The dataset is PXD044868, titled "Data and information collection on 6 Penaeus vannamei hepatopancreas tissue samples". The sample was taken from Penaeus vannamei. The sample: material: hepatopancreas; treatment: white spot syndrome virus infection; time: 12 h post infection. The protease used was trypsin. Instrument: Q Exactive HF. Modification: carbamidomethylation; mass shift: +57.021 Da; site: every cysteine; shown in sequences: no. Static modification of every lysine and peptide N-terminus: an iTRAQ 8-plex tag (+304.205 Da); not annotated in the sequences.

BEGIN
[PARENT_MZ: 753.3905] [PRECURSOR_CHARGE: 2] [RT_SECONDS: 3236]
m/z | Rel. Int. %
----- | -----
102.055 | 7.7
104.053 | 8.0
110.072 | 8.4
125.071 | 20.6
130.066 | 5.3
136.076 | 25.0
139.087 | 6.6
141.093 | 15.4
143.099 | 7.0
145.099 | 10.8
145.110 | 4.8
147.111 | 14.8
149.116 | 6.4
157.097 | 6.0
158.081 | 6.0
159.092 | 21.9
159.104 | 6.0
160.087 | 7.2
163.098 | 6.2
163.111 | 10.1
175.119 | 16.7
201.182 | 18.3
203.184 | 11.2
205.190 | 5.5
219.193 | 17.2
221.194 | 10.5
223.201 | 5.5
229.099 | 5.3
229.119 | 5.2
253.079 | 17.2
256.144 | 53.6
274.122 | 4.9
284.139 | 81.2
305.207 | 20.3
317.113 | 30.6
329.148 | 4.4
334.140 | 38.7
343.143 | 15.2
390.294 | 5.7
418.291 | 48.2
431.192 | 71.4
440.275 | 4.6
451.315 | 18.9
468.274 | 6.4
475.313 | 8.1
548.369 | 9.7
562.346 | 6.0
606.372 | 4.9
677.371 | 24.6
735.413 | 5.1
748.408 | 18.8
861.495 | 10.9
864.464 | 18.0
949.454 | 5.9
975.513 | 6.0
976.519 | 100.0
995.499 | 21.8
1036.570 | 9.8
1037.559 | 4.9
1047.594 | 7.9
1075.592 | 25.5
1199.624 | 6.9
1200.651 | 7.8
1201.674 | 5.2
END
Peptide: IGSDALDVPWE 0.99
PTMs: only the fixed ones
Elemental formula: C61[13C]7H104N15[15N]O22
Calculated monoisotopic mass: 1504.7716 Da
Share of listed intensity explained: 38%
Peptide ends: one end was not made by the enzyme
Assigned peaks: 102.055 is imm(E) | 159.092 is imm(W) | 334.140 is y2 | 390.294 is a1 | 418.291 is b1 | 431.192 is y3 | 475.313 is b2 | 562.346 is b3 | 677.371 is b4 | 748.408 is b5 | 861.495 is b6 | 976.519 is b7 | 1047.594 is a8 | 1075.592 is b8